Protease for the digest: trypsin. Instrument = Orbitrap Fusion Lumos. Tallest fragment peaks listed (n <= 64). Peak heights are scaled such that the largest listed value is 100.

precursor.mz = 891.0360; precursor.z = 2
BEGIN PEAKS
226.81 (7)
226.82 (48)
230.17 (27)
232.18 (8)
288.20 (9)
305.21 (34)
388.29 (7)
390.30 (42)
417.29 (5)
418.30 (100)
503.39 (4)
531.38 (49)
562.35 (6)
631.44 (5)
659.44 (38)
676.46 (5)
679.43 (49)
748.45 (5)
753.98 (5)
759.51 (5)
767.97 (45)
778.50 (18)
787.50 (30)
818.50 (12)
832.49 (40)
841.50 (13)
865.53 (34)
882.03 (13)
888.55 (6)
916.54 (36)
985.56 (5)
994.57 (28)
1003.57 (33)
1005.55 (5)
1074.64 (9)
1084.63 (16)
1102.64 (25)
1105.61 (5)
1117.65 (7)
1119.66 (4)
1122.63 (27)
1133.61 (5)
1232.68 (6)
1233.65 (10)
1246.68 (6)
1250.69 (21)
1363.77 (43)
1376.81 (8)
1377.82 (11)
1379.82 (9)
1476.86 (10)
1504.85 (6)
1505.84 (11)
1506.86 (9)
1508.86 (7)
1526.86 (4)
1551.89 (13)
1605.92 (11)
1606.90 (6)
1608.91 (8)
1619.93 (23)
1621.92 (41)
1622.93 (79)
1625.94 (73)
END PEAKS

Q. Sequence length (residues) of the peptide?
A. Length: 10 residues.

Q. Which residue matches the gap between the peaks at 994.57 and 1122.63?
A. Observed difference: 128.06. Matching residue: glutamine (Q). Residue mass: 128.06.

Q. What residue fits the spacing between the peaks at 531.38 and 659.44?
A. The residue matching the gap of 128.06 is glutamine (Q), residue mass 128.06.

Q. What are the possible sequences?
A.
- (tmtpro)-ILQQESVK(tmtpro)EV	almost certain

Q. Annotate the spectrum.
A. cleaved tag 305.21; a1 390.30; b1 418.30; a2 503.39; b2 531.38; int. K(tmtpro)E 562.35; a3 631.44; b3 659.44; y3 679.43; int. ESVK(tmtpro) 748.45; a4 759.51; b8^2+ 767.97; y4 778.50; b4 787.50; b9^2+ 832.49; y5 865.53; prec-H2O^2+ 882.03; a5 888.55; b5 916.54; b6-H2O 985.56; y6 994.57; b6 1003.57; a7 1074.64; b7-H2O 1084.63; b7 1102.64; y7-NH3 1105.61; y7 1122.63; y8-H2O 1232.68; y8-NH3 1233.65; y8 1250.69; y9 1363.77

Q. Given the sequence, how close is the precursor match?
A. With a calculated m/z of 891.0368, the error comes to -1.0 ppm.

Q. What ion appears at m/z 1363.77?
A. The ion y9 gives the peak at m/z 1363.77; it corresponds to the last 9 residues (LQQESVKEV), charge 1+.

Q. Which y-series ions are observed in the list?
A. y3, y4, y5, y6, y7, y8 and y9.

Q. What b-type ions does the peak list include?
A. b1, b2, b3, b4, b5, b6, b7, b8 and b9.